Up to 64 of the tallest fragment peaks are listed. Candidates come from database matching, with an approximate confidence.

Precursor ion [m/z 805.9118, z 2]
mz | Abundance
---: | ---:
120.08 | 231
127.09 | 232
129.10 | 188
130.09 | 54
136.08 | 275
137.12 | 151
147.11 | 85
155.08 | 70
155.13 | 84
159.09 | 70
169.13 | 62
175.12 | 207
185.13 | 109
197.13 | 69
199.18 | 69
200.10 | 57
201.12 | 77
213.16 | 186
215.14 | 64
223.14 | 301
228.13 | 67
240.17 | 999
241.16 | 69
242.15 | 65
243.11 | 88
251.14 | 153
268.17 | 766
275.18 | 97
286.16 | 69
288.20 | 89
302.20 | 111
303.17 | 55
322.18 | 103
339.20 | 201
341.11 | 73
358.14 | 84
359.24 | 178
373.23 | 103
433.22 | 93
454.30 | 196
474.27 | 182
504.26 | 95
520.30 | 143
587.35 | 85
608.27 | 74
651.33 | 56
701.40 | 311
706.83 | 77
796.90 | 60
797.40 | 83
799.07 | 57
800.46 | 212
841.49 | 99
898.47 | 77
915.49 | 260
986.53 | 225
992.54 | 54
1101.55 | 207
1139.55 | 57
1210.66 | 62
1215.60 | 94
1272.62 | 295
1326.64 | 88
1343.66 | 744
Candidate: (+26)-QIAGNDADVNLDALR, probability 0.85 or other, probability 0.15
Mass error: +1.9 ppm
Cleavages seen: 14 of 14
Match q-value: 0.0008
Observed mass: 1609.809 Da
Labelled peaks:
127.09 a1
155.08 b1
175.12 y1
185.13 internal IA
228.13 internal NL
240.17 a2
242.15 internal IAG
243.11 internal AGN
251.14 b2-NH3
268.17 b2
288.20 y2
322.18 b3-NH3
339.20 b3
358.14 internal AGND
359.24 y3
474.27 y4
587.35 y5
608.27 b6-NH3
701.40 y6
796.90 parent-H2O++
797.40 parent-NH3++
800.46 y7
898.47 y8-NH3
915.49 y8
986.53 y9
1101.55 y10
1215.60 y11
1272.62 y12
1326.64 y13-NH3
1343.66 y13

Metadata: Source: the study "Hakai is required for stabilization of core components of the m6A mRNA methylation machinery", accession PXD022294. The sample comes from Drosophila melanogaster. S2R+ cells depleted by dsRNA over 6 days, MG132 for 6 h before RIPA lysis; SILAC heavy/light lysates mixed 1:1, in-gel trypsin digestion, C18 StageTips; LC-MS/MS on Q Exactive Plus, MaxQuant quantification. Experimental condition: strain: S2R+; material: cells; silac mix: Hakai knockdown (heavy) vs lacZ control knockdown (light), forward. Protein digestion was performed with trypsin. MS/MS on Q Exactive Plus, fragmentation by HCD.